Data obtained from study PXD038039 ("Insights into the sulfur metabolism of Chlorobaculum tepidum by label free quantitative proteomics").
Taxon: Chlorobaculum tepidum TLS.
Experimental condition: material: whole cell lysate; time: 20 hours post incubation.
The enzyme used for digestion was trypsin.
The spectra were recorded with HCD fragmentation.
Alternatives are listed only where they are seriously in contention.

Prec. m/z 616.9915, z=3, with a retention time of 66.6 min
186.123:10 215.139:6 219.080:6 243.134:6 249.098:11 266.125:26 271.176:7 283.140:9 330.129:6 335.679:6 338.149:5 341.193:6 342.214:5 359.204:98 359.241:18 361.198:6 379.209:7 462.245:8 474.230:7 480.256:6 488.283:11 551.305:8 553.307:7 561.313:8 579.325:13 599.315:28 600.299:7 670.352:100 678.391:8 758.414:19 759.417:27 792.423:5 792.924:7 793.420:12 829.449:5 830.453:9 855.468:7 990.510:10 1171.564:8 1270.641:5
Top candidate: HQLTVVDSNGKPVDPSR, probability 0.99
PTMs: none
Formula: C78H129N25O27
Theoretical neutral mass: 1847.9490 Da
Precursor error: +2.0 ppm
Share of listed intensity explained: 66%
Protein: L,D-TPase catalytic domain-containing protein (CT1862, Q8KBC7)
Location: 407-423
Assigned peaks:
* 359.204 = y3
* 474.230 = y4
* 670.352 = y6
* 335.679 = y6²⁺
* 855.468 = y8
* 1171.564 = y11
* 1270.641 = y12
* 792.423 = y15²⁺
* 266.125 = b2
* 379.209 = b3
* 480.256 = b4
* 579.325 = b5
* 678.391 = b6
* 793.420 = b7
* 341.193 = y3-H2O
* 249.098 = b2-NH3
* 361.198 = b3-H2O
* 462.245 = b4-H2O
* 561.313 = b5-H2O
* 186.123 = internal-GK
* 215.139 = internal-LT
* 792.924 = y15²⁺ 13C